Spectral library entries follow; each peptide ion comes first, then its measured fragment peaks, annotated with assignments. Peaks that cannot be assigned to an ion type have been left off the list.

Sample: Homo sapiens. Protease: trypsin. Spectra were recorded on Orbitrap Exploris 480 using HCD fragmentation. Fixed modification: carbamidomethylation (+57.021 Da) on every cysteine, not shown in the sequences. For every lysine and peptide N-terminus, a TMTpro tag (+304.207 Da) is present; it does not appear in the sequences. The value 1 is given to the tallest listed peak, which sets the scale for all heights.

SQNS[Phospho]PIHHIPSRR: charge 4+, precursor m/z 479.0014
110.071		1.000 = immonium H
112.087		0.135 = immonium R-NH3
175.119		0.589 = y1
251.151		0.148 = IH internal
258.157		0.112 = y4++
275.125		0.133 = HH internal
305.215		0.314 = whole tag
314.699		0.093 = y5++
341.193		0.135 = PSR internal
364.249		0.073 = a1
383.228		0.250 = y6++
388.210		0.088 = IHH internal
392.246		0.482 = b1
451.757		0.596 = y7++
497.294		0.130 = y4-H2O
498.279		0.304 = y4-NH3
502.294		0.091 = b2-H2O
508.298		0.355 = y8++
515.305		0.560 = y4
520.304		0.280 = b2
556.825		0.468 = y9++
591.336		0.264 = y10-H3PO4++
611.367		0.095 = y5-NH3
617.322		0.126 = b3-NH3
628.388		0.104 = y5
634.349		0.346 = b3
648.359		0.282 = y11-H3PO4++
703.371		0.194 = b4-H3PO4
748.423		0.093 = y6-NH3
Confidence: near certain